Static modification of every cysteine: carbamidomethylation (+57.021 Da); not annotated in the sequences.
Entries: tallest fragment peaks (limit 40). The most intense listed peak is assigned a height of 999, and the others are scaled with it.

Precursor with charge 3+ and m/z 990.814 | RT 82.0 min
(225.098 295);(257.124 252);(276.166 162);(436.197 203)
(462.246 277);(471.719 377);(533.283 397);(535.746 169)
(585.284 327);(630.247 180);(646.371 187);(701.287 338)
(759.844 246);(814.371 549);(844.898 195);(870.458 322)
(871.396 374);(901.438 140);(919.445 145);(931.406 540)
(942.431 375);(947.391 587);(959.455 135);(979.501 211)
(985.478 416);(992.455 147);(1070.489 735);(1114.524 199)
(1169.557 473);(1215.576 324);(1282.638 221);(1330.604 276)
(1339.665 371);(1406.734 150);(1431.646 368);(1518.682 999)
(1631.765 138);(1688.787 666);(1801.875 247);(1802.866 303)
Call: HSEFEALGAQVLGISTDTEDSHLAWTR
Estimated confidence: confident
Next best: n/a
Mods: none
Chemical formula: C129H196N36O45
Calculated mass: 2969.4155 Da
Cleavages seen: 21 of 26
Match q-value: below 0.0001
Protein's organism: Ectocarpus siliculosus
Precursor neutral mass: 2969.420 Da
Fragment matches: b_2 at 225.098, GAQ internal at 257.124, y_2 at 276.166, b_8²⁺ at 436.197, y_3 at 462.246, b_9²⁺ at 471.719, y_4 at 533.283, b_10²⁺ at 535.746, b_11²⁺ at 585.284, b_5 at 630.247, y_5 at 646.371, b_6 at 701.287, y_13²⁺ at 759.844, b_7 at 814.371, y_15²⁺ at 844.898, y_7 at 870.458, b_8 at 871.396, y_16²⁺ at 901.438, b_9 at 942.431, y_8 at 985.478, b_10 at 1070.489, y_9 at 1114.524, b_11 at 1169.557, y_10 at 1215.576, b_12 at 1282.638, y_11 at 1330.604, b_13 at 1339.665, y_12 at 1431.646, y_13 at 1518.682, y_14 at 1631.765, y_15 at 1688.787, y_16 at 1801.875, y_16 iso1 at 1802.866

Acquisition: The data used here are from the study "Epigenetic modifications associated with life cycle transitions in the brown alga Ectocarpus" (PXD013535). The sample was prepared from Ectocarpus siliculosus. Conditions of this sample: strain: Ec32; material: histones from isolated nuclei; extract: acid-extracted histones, SDS-PAGE gel band, protease digest. The proteins were cleaved with trypsin. Spectra were acquired by HCD fragmentation; the instrument was Q Exactive HF-X.